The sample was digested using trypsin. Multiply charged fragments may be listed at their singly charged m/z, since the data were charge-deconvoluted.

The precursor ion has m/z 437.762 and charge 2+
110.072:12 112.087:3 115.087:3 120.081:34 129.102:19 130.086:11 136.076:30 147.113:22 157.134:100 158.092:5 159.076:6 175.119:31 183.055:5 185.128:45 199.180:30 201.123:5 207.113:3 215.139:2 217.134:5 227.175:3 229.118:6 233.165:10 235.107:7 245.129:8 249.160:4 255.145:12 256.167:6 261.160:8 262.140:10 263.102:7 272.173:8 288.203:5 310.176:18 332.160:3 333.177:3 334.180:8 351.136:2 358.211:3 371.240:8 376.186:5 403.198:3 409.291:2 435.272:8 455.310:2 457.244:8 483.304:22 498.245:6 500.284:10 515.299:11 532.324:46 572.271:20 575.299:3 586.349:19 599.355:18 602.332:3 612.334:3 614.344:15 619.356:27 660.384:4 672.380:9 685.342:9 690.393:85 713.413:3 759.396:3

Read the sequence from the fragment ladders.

Charge 2+ and m/z 437.762 put the neutral mass of the precursor at 873.509 Da.

Beginning at water plus a proton (19.018), read the y ions from the C-terminus:
y1 175.119: +156.101 = R
y2 288.203: +113.084 = L/I
y3 435.272: +147.069 = F
y4 532.324: +97.052 = P
y5 619.356: +87.032 = S
y6 690.393: +71.037 = A
The last y ion falls 184.12 short of MH+, which corresponds to a gap that may be A + L/I (this step gives no order)

b series, read from the N-terminus, starting from a proton (1.007):
b2 185.128: +184.121 = a gap that may be A + L/I (this step gives no order)
b3 256.167: +71.039 = A

What the steps support is (184.121 Da)ASPFLR; they leave the rest open. L is written for L/I.

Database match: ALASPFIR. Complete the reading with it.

- AL: calculated 184.121, observed 184.121
Its calculated mass is 873.507 Da, and the precursor gives 873.509.

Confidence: confident
What each peak is:
- R-NH3 immonium, 112.09
- F immonium, 120.08
- a2, 157.13
- y1-NH3, 158.09
- internal AS, 159.08
- y1, 175.12
- b2, 185.13
- internal PF-CO, 217.13
- internal FI-CO, 233.17
- internal PF, 245.13
- b3, 256.17
- internal FI, 261.16
- y2, 288.20
- internal SPF, 332.16
- internal PFI, 358.21
- internal ASPF, 403.20
- y3, 435.27
- y4-NH3, 515.30
- y4, 532.32
- y5-NH3, 602.33
- y5, 619.36
- y6-H2O, 672.38
- y6, 690.39